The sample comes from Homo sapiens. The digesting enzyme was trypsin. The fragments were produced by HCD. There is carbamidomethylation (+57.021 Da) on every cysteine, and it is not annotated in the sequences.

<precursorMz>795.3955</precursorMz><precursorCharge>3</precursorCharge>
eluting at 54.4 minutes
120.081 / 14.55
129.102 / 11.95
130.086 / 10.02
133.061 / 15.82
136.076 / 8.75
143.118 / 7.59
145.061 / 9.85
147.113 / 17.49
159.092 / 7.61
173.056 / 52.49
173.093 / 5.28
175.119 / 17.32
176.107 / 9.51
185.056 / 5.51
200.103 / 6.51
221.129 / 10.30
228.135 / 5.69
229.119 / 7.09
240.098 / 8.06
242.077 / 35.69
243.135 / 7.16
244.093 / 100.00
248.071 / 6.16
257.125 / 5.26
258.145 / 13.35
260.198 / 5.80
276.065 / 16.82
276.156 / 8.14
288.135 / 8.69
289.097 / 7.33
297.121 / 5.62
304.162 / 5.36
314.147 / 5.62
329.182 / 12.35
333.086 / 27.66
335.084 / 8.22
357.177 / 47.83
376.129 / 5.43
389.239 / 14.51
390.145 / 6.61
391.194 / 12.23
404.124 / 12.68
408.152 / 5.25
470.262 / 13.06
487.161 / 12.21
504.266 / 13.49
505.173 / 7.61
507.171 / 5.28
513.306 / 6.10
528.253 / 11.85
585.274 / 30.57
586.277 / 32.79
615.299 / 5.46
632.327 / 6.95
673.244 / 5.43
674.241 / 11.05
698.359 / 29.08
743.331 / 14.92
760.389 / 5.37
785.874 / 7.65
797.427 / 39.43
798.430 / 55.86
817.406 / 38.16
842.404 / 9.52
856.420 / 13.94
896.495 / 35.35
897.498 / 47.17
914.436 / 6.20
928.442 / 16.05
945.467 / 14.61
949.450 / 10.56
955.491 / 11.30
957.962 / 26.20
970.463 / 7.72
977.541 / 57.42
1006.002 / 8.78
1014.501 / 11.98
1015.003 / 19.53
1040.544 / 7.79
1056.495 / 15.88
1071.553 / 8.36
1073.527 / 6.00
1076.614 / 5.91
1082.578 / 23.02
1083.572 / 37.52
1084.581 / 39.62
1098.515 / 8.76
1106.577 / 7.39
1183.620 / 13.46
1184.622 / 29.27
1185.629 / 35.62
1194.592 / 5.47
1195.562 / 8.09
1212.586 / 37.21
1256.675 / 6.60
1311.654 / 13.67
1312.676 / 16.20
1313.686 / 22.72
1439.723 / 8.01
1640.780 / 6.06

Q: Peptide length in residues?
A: Residue count: 20.

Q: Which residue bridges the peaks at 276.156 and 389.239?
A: The distance between the peaks is 113.083, which fits the residue mass of leucine or isoleucine (L/I), 113.084.

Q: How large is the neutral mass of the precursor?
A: Evaluating 3 × (m/z − 1.00728) gives 2383.165 Da.

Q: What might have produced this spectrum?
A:
1. [Carbamyl]-EALLAQREEEVQQGQQDLEK [0.99]

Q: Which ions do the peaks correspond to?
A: y1-H2O+ 129.102 | y1-NH3+ 130.086 | a1+ 145.061 | y1+ 147.113 | b1+ 173.056 | b2+ 244.093 | y2-H2O+ 258.145 | y2+ 276.156 | int. QQG 314.147 | a3+ 329.182 | b3+ 357.177 | y3+ 389.239 | b4+ 470.262 | y4+ 504.266 | y5-NH3+ 615.299 | y5+ 632.327 | y6+ 760.389 | y7+ 817.406 | y8-NH3+ 928.442 | y8+ 945.467 | y16-NH3++ 949.450 | y16++ 957.962 | y17-NH3++ 1006.002 | y17++ 1014.501 | y17++ isotope 1015.003 | y9-NH3+ 1056.495 | y9+ 1073.527 | y19++ 1106.577 | b10-NH3+ 1195.562 | b10+ 1212.586 | b11+ 1311.654 | b12+ 1439.723